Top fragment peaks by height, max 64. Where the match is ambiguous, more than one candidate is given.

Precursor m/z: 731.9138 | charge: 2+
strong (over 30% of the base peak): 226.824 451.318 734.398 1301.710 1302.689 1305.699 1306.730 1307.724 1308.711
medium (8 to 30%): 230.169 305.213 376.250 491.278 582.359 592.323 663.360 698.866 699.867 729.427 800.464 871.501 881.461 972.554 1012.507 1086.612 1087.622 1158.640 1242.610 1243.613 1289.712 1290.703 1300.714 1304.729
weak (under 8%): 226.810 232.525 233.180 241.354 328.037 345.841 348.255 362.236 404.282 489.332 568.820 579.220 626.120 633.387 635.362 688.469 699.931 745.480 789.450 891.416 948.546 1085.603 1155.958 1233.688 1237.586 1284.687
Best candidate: (tmtpro)-GETAAFMK(tmtpro)
P(correct): 99%
PTMs: a TMTpro tag on the N-terminus and a TMTpro tag on K8
Molecular formula: C53[13C]14H109N11[15N]4O18S
Theoretical neutral mass: 1461.8147 Da
Error: -1.1 ppm
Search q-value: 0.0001
Protein match: Putative helicase/SNF2 family domain protein (Bd1666, Q6MMG5)
Measured neutral mass: 1461.813 Da
Peak labels:
  734.398 b5+
  451.318 y1+
  881.461 b6+
  663.360 b4+
  729.427 y3+
  305.213 cleaved tag
  582.359 y2+
  800.464 y4+
  1012.507 b7+
  592.323 b3+
  491.278 b2+
  972.554 y6+
  871.501 y5+
  362.236 b1+

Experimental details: The sample originates from Bdellovibrio bacteriovorus HD100. Sample conditions: strain: HD100 and K-12 MG1655; material: cell pellet; genotype: wild type; medium: Ca/HEPES buffer. The sample was digested using trypsin. Data were collected on Orbitrap Fusion Lumos.